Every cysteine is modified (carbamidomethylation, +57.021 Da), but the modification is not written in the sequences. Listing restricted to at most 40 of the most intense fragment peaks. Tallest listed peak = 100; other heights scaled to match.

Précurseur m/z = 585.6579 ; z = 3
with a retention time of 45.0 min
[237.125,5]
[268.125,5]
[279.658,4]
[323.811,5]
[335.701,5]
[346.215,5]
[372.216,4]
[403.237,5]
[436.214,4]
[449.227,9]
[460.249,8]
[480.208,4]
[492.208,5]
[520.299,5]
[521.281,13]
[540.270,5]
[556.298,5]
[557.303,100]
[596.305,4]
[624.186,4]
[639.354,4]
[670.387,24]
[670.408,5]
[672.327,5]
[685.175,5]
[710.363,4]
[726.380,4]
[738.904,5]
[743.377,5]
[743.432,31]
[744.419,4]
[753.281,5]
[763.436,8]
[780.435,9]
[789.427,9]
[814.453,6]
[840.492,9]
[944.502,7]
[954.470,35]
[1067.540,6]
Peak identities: [(460.249, "y4"), (557.303, "y5"), (670.387, "y6"), (335.701, "y6++"), (840.492, "y8"), (672.327, "b6"), (743.377, "b7"), (540.270, "y5-NH3"), (954.470, "b10-H2O"), (1067.540, "b11-H2O"), (596.305, "internal PEAVQA")]
Candidate: FPEAVQAATGLLPSTPR
Confidence: 0.90
Alternatives: none
Modifications: none
Precursor mass error: +8.9 ppm

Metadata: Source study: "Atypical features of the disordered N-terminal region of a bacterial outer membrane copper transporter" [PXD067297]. The origin of the sample is Caulobacter vibrioides NA1000. Recorded for this sample: strain: NA1000; medium: PYE. The digestion used trypsin. The measurements were made on timsTOF Pro.